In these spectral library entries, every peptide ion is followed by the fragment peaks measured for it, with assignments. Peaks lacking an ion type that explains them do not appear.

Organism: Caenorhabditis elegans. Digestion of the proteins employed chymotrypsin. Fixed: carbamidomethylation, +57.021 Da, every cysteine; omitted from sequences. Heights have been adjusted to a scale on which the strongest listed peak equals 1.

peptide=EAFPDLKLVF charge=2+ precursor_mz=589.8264
120.081;1.00 Imm-F
166.086;0.33 y1
173.092;0.33 a2
183.076;0.15 b2-H2O
185.165;0.05 internal LV-CO
201.087;0.57 b2
213.087;0.32 internal PD
213.160;0.04 internal LV
242.186;0.12 internal LK
265.155;0.08 y2
326.171;0.32 internal PDL
341.255;0.05 internal KLV
360.156;0.06 internal FPD
454.266;0.40 internal PDLK
454.340;0.04 internal LKLV
470.297;0.08 internal DLKL
506.334;0.07 y4
542.225;0.12 b5-H2O
567.350;0.42 internal PDLKL
619.418;0.07 y5
666.419;0.45 internal PDLKLV
734.447;0.05 y6
813.487;0.07 y7-H2O
831.498;0.41 y7
896.486;0.11 b8-H2O
914.498;0.08 b8
How sure: 99%

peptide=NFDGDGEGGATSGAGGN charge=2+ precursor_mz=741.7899
133.060;1.00 y1
173.056;0.40 y2-NH3
186.087;0.06 internal GGA
190.082;0.31 y2
234.124;0.53 a2
243.109;0.13 internal GAGG
245.092;0.06 b2-NH3
247.104;0.46 y3
262.119;0.29 b2
273.120;0.07 internal SGAG
301.115;0.10 y4-NH3
318.142;0.11 y4
375.163;0.10 y5
377.145;0.09 b3
417.140;0.07 b4-NH3
445.168;0.07 y6-NH3
462.195;0.14 y6
849.301;0.10 b9
902.332;0.10 b10-H2O
How sure: 99%